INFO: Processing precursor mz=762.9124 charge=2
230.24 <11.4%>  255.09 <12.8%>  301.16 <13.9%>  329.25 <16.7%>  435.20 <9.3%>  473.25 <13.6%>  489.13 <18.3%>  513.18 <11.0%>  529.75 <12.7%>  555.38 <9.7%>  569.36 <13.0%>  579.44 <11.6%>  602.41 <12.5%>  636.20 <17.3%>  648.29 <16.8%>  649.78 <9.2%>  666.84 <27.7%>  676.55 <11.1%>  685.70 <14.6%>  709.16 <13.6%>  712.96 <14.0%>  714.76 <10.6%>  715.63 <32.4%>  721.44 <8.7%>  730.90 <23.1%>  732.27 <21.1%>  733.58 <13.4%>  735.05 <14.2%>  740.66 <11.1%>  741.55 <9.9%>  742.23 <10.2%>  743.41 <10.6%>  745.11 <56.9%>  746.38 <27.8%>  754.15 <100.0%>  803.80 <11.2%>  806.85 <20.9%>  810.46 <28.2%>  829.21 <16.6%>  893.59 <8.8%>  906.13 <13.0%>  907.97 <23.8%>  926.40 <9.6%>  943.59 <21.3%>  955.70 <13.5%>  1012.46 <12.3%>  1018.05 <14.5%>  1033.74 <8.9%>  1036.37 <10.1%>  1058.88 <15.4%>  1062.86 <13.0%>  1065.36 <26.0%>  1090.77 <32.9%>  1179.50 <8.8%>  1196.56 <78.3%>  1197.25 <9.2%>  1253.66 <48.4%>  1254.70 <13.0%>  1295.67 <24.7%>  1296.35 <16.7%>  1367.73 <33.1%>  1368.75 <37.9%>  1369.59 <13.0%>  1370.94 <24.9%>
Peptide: [TMT6plex]-VC[Carbamidomethyl]LLNNFYPR - 0.99
Modified residues: a TMT 6/10/11-plex tag on the N-terminus and carbamidomethylation on C2
Elemental formula: C67[13C]4H110N17[15N]O17S
Error: -1.3 ppm
Matched intensity: 35%
Backbone bonds with an ion: 7 of 9
Observed mass: 1523.810 Da
Specificity: one end was not made by the enzyme
Residues whose order the peaks leave open: P9-R10
Interpreted peaks:
- 255.09: y2-NH3
- 301.16: a1
- 329.25: b1
- 435.20: y3
- 489.13: b2
- 602.41: b3
- 715.63: b4
- 754.15: parent-H2O^2
- 810.46: y6
- 943.59: b6
- 1090.77: b7
- 1196.56: y9
- 1253.66: b8
- 1254.70: b8 M+1

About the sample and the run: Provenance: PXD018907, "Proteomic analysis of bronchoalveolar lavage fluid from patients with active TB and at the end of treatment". The sample derives from Homo sapiens. The sample: material: bronchoalveolar lavage fluid supernatant; mixed groups: active TB pretreatment and end of treatment in one TMT set; extract: albumin and IgG depleted, C18 StageTip fractionated peptides; fraction: fraction 10. The sample was digested using trypsin. Tandem mass spectra were obtained on Orbitrap Fusion Lumos by means of CID fragmentation. Fragment masses are of low resolution, good to about 0.5 m/z.